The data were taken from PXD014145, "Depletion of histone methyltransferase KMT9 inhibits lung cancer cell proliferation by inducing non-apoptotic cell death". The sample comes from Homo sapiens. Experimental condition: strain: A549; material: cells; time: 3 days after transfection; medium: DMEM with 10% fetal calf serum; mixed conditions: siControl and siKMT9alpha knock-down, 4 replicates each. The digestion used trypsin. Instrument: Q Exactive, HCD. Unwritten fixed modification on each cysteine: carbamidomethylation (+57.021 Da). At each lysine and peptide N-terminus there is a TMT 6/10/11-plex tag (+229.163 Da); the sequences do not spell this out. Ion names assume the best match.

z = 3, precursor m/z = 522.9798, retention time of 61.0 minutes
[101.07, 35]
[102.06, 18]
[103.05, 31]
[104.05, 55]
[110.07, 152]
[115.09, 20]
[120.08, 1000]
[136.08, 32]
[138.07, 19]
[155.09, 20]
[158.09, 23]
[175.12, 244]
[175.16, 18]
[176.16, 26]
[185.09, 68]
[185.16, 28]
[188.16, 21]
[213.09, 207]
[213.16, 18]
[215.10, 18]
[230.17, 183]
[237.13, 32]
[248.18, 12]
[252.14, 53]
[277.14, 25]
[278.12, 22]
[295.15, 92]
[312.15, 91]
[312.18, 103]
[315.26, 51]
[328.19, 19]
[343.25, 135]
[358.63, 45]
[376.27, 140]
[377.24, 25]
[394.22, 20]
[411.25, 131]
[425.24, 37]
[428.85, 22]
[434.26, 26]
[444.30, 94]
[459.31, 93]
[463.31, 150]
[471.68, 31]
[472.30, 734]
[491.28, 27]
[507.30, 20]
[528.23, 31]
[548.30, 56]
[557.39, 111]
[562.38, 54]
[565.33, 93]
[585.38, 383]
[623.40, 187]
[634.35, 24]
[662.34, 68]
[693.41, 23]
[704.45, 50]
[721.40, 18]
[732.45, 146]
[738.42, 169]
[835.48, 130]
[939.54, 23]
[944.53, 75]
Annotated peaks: 120.08 -> immonium F, 472.30 -> b2, 585.38 -> b3, 175.12 -> y1, 213.09 -> internal PD, 623.40 -> y5, 230.17 -> whole tag, 738.42 -> y6, 110.07 -> immonium H, 732.45 -> b4, 343.25 -> b1, 411.25 -> y3, 835.48 -> y7, 557.39 -> a3, 312.18 -> y2, 444.30 -> a2, 295.15 -> y2-NH3, 312.15 -> internal PDV, 944.53 -> b6, 185.09 -> internal PD-CO, 315.26 -> a1, 704.45 -> a4, 425.24 -> internal PDVL, 237.13 -> internal VH, 185.16 -> internal VL-CO, 158.09 -> y1-NH3, 507.30 -> y4-NH3, 394.22 -> y3-NH3, 328.19 -> y8^3, 213.16 -> internal VL, 215.10 -> internal DV, 102.06 -> immonium E, 721.40 -> y6-NH3
Rank 1: LEIFPDVLVHR (very strong)
Modified residues: only the fixed ones
Calculated mass: 1565.9133 Da
Explained intensity: 78%
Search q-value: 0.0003
Organism: Homo sapiens
Neutral mass: 1565.918 Da